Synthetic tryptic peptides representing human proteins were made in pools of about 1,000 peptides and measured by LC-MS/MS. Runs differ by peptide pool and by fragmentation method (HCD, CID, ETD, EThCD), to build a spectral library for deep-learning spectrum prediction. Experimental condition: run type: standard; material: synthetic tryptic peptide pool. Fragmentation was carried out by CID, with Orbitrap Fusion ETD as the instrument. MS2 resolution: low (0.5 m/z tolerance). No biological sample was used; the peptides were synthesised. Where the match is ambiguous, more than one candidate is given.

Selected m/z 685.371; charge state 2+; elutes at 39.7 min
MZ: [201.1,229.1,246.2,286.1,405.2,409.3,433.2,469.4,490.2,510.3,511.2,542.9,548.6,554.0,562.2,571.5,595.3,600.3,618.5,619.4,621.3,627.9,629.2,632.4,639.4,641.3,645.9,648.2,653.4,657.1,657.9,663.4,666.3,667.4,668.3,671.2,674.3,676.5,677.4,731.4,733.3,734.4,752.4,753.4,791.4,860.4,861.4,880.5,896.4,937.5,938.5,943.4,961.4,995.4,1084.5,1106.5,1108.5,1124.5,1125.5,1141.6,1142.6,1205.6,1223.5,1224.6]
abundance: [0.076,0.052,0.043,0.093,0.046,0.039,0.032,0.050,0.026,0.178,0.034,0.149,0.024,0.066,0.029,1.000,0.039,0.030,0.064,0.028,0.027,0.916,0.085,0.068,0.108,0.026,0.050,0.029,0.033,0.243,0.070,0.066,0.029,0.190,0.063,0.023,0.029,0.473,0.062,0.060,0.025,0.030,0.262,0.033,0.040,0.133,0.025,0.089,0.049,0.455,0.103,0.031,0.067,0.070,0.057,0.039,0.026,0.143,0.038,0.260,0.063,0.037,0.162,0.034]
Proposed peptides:
#1 DIGFGKLETYVK (prob. 99%)
Share of listed intensity explained: 78% | Observed mass: 1368.727 Da | Specificity: one end was not made by the enzyme
Peak labels: 201.1: a_2, 246.2: y_2, 286.1: b_3, 405.2: a_4, 409.3: y_3, 433.2: b_4, 469.4: y_8^2, 490.2: b_5, 510.3: y_4, 511.2: y_4+i, 542.9: y_9^2, 571.5: y_10^2, 600.3: b_6-18, 621.3: y_5-18, 627.9: y_11^2, 639.4: y_5, 676.5: p-18^2, 731.4: b_7, 734.4: y_6-18, 752.4: y_6, 753.4: y_6+i, 860.4: b_8, 861.4: b_8+i, 880.5: y_7, 937.5: y_8, 938.5: y_8+i, 943.4: b_9-18, 961.4: b_9, 1084.5: y_9, 1106.5: b_10-18, 1124.5: b_10, 1125.5: b_10+i, 1141.6: y_10, 1142.6: y_10+i, 1205.6: b_11-18, 1223.5: b_11, 1224.6: b_11+i